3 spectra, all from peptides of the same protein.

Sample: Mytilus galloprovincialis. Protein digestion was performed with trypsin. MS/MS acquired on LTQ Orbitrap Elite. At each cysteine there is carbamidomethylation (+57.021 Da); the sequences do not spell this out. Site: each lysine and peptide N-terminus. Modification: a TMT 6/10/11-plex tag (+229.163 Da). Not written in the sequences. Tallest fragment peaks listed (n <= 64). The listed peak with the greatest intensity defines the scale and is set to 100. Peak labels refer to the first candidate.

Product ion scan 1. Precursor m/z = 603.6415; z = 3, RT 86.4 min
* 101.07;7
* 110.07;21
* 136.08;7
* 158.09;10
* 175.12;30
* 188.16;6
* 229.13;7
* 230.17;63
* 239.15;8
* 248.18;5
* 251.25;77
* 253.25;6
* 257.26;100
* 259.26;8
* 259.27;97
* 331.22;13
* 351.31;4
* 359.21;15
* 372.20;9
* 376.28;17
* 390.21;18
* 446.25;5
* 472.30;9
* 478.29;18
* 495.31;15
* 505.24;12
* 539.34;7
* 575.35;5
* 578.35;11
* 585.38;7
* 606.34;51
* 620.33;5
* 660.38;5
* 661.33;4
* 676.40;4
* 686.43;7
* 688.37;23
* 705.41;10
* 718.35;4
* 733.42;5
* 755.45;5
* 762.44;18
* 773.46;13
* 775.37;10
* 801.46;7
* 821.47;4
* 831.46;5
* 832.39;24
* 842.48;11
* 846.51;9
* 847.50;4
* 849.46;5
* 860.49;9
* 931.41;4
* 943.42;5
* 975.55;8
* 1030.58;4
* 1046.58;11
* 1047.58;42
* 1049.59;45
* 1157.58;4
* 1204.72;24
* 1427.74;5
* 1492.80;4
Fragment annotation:
y1 175.12
y4 390.21
y5 505.24
y7 661.33
y8 718.35
y9 775.37
y10 832.39
b1 331.22
b2 478.29
b3 606.34
b4 705.41
b5 762.44
b6 849.46
y1-NH3 158.09
y4-H2O 372.20
y11-NH3 943.42
b6-H2O 831.46
a3 578.35
a6 821.47
imm Q 101.07
intact tag 230.17
Assignment: TFQVGSQGGGGVDTGGR (very strong, 99%)

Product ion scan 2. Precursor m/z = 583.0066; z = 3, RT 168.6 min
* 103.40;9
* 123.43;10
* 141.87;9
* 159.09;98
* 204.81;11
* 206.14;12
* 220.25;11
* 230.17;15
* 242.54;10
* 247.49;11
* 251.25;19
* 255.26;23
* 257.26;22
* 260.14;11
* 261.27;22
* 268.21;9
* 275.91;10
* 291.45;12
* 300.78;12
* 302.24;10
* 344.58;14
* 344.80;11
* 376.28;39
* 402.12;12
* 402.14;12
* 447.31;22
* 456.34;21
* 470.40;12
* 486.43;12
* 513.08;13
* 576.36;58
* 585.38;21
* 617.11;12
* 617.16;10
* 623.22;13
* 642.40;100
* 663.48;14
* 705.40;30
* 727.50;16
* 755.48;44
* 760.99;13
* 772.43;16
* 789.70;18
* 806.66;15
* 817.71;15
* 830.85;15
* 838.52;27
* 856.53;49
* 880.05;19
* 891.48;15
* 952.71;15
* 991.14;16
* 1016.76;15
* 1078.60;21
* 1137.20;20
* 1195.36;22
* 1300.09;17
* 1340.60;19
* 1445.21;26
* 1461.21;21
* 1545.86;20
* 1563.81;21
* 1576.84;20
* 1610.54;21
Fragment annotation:
y1 376.28
y2 447.31
y3 576.36
y4 705.40
y5 891.48
b2 456.34
b3 585.38
b4 642.40
b5 755.48
b6 856.53
b6-H2O 838.52
a5 727.50
imm W 159.09
intact tag 230.17
Assignment: ILEGITWEEAK (very strong, 99%)

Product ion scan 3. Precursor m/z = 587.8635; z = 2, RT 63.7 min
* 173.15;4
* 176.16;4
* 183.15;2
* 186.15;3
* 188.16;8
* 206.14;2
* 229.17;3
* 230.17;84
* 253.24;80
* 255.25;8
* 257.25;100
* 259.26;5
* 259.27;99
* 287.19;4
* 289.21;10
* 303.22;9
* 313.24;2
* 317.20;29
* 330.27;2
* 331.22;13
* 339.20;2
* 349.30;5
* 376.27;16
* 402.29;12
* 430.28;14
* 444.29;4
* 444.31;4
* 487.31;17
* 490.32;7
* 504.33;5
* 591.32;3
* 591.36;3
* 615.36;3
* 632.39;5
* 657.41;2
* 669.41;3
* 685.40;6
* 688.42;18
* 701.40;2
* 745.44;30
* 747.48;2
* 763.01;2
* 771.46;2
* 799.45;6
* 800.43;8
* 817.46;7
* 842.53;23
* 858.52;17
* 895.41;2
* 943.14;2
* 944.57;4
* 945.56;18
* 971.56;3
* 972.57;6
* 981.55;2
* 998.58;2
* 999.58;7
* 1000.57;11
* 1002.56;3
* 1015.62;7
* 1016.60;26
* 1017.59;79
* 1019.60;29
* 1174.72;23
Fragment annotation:
y1 376.27
y2 490.32
y3 591.36
y4 688.42
y5 745.44
y6 858.52
b1 317.20
b2 430.28
b3 487.31
b5 685.40
b6 799.45
a1 289.21
a2 402.29
a5 657.41
a6 771.46
p 1174.72
intact tag 230.17
Assignment: SLGPTNK (very strong, 99%)

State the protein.
Adducin (MGAL_10B092214, A0A8B6HF54).

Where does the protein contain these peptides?
SLGPTNK (275-281), TFQVGSQGGGGVDTGGR (336-352), ILEGITWEEAK (522-532).

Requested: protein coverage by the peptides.
Of the 956 residues in the protein, the peptides cover 35, or 4%.